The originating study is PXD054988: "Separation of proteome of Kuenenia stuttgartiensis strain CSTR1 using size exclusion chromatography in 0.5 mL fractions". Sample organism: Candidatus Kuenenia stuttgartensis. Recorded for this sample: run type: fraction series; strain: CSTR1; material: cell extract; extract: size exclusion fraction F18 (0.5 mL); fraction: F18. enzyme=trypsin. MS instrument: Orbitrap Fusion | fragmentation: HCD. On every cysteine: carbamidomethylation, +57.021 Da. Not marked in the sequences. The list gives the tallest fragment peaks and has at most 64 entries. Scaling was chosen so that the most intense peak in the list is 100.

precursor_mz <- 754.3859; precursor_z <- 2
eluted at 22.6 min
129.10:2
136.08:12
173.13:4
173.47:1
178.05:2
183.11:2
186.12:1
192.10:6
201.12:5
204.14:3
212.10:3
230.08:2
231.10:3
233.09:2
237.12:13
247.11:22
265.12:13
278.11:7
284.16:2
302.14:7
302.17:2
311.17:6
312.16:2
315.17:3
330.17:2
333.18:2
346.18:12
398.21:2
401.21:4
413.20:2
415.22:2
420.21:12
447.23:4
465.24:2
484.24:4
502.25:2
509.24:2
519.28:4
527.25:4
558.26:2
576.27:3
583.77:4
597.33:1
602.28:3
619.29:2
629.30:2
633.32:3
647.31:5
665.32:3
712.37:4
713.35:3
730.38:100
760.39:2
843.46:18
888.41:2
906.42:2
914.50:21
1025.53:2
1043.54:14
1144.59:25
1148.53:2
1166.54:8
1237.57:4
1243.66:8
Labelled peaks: 129.10 = y1-H2O+ | 136.08 = imm(Y) | 173.13 = internal TV-CO | 183.11 = internal TV-H2O | 186.12 = y2-H2O+ | 201.12 = internal TV | 204.14 = y2+ | 212.10 = internal PN | 231.10 = internal TE | 237.12 = a2+ | 247.11 = b2-H2O+ | 265.12 = b2+ | 284.16 = internal TVT-H2O | 302.14 = internal TEA | 302.17 = internal TVT | 311.17 = internal PNV | 312.16 = internal VTE-H2O | 315.17 = y3-H2O+ | 330.17 = internal VTE | 333.18 = y3+ | 346.18 = b3-H2O+ | 398.21 = internal PNVS | 401.21 = internal VTEA | 415.22 = internal TEAI | 420.21 = y4+ | 447.23 = b4-H2O+ | 465.24 = b4+ | 502.25 = y5-NH3+ | 519.28 = y5+ | 527.25 = internal PNVSE | 576.27 = b5-H2O+ | 633.32 = y6+ | 647.31 = b6-H2O+ | 665.32 = b6+ | 712.37 = y7-H2O+ | 713.35 = y7-NH3+ | 730.38 = y7+ | 760.39 = b7-H2O+ | 843.46 = y8+ | 914.50 = y9+ | 1025.53 = y10-H2O+ | 1043.54 = y10+ | 1144.59 = y11+ | 1243.66 = y12+
Hits:
- YTVTEAIPNVSEGK [99%]
Chemical formula: C66H106N16O24; Monoisotopic mass: 1506.7566 Da; Mass error: +0.4 ppm; Intensity explained: 86%; Cleavages seen: 11 of 13